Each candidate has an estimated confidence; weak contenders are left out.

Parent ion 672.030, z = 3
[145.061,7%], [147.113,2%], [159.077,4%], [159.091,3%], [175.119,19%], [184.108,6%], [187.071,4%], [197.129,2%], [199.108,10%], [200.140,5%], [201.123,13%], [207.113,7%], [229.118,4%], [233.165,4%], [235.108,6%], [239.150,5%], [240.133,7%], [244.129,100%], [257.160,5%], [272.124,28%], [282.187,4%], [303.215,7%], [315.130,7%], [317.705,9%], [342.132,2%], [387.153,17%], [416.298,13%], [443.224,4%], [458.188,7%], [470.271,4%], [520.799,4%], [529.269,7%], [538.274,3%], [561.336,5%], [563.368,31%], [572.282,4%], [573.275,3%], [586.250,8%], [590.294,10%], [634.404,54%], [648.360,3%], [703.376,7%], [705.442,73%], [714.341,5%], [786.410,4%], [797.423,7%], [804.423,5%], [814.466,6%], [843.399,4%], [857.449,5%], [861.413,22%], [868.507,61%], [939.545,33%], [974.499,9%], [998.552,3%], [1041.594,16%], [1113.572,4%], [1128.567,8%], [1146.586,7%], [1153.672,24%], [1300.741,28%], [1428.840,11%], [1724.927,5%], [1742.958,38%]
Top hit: (cam)-DVDAQKFITAYAAFLKR, 0.70
Ion assignments:
244.129: a2
705.442: y6
868.507: y7
634.404: y5
1742.958: y15
939.545: y8
563.368: y4
1300.741: y11
272.124: b2
1153.672: y10
861.413: b7
175.119: y1
387.153: b3
416.298: y3
1428.840: y12
974.499: b8
317.705: y5^2+
586.250: b5
1128.567: b10-H2O
207.113: internal-AY-CO
1146.586: b10
315.130: internal-DAQ
529.269: b9-H2O^2+
303.215: y2
145.061: a1
458.188: b4
235.108: internal-AY
814.466: y14^2+
257.160: internal-QK
714.341: b6
200.140: y3-NH3^2+
282.187: y4^2+
470.271: y8^2+
843.399: b7-H2O
187.071: internal-DA
520.799: y9^2+
159.077: internal-DA-CO
443.224: internal-DAQK
538.274: b9^2+

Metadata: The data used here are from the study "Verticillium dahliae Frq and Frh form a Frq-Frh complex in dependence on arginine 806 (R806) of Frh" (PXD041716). The biological source of the sample is Verticillium dahliae JR2. For digestion, trypsin was used. Recorded on Q Exactive HF. Where isotope peaks gave a fragment's charge, it was converted to its singly charged m/z.